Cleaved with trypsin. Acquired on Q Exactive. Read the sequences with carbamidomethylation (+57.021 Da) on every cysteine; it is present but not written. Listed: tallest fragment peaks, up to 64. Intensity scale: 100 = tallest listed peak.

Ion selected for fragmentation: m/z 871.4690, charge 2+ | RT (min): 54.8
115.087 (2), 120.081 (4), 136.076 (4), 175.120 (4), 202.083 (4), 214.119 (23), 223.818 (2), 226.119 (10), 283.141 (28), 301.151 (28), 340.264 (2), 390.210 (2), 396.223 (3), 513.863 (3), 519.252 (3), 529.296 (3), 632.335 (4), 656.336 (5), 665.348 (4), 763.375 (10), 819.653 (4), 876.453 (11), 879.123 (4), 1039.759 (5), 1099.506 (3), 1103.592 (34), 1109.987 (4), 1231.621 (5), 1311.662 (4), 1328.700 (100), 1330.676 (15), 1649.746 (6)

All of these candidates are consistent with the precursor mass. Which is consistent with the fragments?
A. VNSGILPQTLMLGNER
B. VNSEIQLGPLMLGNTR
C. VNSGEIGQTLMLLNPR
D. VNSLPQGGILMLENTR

Option D, VNSLPQGGILMLENTR. Per candidate, the matched b and y ions number 3 for A, 4 for B, 3 for C and 10 for D.

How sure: confident, 99%
Explained peaks:
175.120: y1
390.210: y3
519.252: y4
632.335: y5
763.375: y6
876.453: y7
1103.592: y10
1328.700: y12
214.119: b2
301.151: b3
1311.662: y12-NH3
656.336: y12-NH3(2+)
283.141: b3-H2O
396.223: b4-H2O
202.083: NS internal
226.119: PQ internal